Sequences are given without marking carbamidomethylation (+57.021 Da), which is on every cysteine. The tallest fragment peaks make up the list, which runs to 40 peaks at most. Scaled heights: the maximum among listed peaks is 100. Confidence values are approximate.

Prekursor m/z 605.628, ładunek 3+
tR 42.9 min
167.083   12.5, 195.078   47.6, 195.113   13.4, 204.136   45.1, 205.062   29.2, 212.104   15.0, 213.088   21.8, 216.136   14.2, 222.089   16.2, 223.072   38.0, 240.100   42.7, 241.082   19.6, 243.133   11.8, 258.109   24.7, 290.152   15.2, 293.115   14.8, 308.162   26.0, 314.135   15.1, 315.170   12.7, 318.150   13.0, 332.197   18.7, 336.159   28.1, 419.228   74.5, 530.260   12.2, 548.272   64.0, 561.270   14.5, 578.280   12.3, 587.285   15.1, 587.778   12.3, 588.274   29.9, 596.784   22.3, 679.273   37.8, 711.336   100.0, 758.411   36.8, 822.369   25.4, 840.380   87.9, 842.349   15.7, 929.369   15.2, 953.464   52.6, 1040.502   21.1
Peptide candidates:
- RDEYDYSKPLEGQSK: fairly high
Modifications: none; Formula: C78H119N21O29; Backbone bonds with an ion: 5 of 14; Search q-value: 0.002; Measured neutral mass: 1813.862 Da; Stretches of unproven order: R1-D5, Y6-S7, P9-L10, G12-K15
What each peak is:
167.083   12.5 = unknown, 195.078   47.6 = unknown, 195.113   13.4 = unknown, 204.136   45.1 = unknown, 205.062   29.2 = unknown, 212.104   15.0 = unknown, 213.088   21.8 = unknown, 216.136   14.2 = y2-H2O+, 222.089   16.2 = unknown, 223.072   38.0 = unknown, 240.100   42.7 = unknown, 241.082   19.6 = unknown, 243.133   11.8 = unknown, 258.109   24.7 = unknown, 290.152   15.2 = unknown, 293.115   14.8 = unknown, 308.162   26.0 = unknown, 314.135   15.1 = unknown, 315.170   12.7 = unknown, 318.150   13.0 = unknown, 332.197   18.7 = unknown, 336.159   28.1 = unknown, 419.228   74.5 = y4+, 530.260   12.2 = y5-H2O+, 548.272   64.0 = y5+, 561.270   14.5 = unknown, 578.280   12.3 = unknown, 587.285   15.1 = unknown, 587.778   12.3 = unknown, 588.274   29.9 = unknown, 596.784   22.3 = unknown, 679.273   37.8 = b5+, 711.336   100.0 = unknown, 758.411   36.8 = y7+, 822.369   25.4 = unknown, 840.380   87.9 = unknown, 842.349   15.7 = unknown, 929.369   15.2 = b7+, 953.464   52.6 = unknown, 1040.502   21.1 = unknown

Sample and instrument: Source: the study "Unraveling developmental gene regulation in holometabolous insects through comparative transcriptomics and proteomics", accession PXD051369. The sample analysed here came from Bombyx mori. Developmental time course of the silkworm Bombyx mori covering egg, larval, pupal and adult stages, profiled by paired proteomics and 3' RNA-seq from the same whole-animal samples. Five pooled replicates per timepoint were measured by label-free single-shot proteomics to characterise stage-specific protein dynamics and compare them with transcripts and with Drosophila melanogaster. Recorded for this sample: material: whole animal; time: egg, freshly laid (white); stage: egg. The peptides come from proteins digested with trypsin. Run on Orbitrap Exploris 480, fragmented with HCD.